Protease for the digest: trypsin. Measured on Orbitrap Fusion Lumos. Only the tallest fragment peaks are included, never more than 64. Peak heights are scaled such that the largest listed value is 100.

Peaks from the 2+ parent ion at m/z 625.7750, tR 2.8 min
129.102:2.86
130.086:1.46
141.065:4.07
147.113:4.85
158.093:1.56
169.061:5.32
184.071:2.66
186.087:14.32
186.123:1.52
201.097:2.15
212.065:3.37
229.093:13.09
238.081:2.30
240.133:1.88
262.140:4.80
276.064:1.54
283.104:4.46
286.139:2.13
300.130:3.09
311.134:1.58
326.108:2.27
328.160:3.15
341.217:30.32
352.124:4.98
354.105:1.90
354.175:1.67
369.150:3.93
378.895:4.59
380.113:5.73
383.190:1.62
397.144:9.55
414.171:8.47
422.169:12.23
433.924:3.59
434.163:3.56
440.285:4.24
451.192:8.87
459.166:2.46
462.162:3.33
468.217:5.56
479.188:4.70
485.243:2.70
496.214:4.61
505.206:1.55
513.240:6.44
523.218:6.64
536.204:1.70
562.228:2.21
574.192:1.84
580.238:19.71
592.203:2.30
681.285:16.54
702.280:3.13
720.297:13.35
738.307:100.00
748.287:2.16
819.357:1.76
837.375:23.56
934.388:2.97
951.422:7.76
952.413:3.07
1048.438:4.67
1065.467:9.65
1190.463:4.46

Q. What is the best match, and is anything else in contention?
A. ANNNVGTGTC(cam)DK (0.99)

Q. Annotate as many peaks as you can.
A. 129.102 is y1-H2O | 130.086 is y1-NH3 | 147.113 is y1 | 158.093 is a2 | 169.061 is b2-NH3 | 186.087 is b2 | 201.097 is internal-NN-CO | 229.093 is internal-NN | 262.140 is y2 | 276.064 is internal-C(cam)D | 283.104 is b3-NH3 | 300.130 is b3 | 328.160 is internal-NNV | 397.144 is b4-NH3 | 414.171 is b4 | 422.169 is y3 | 485.243 is a5 | 496.214 is b5-NH3 | 505.206 is y4-H2O | 513.240 is b5 | 523.218 is y4 | 562.228 is y5-H2O | 580.238 is y5 | 681.285 is y6 | 720.297 is y7-H2O | 738.307 is y7 | 819.357 is y8-H2O | 837.375 is y8 | 934.388 is y9-NH3 | 951.422 is y9 | 1048.438 is y10-NH3 | 1065.467 is y10

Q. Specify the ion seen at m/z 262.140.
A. It is y2 at m/z 262.140: the last 2 residues (DK), charge 1+.

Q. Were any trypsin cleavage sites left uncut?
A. Missed sites: 0.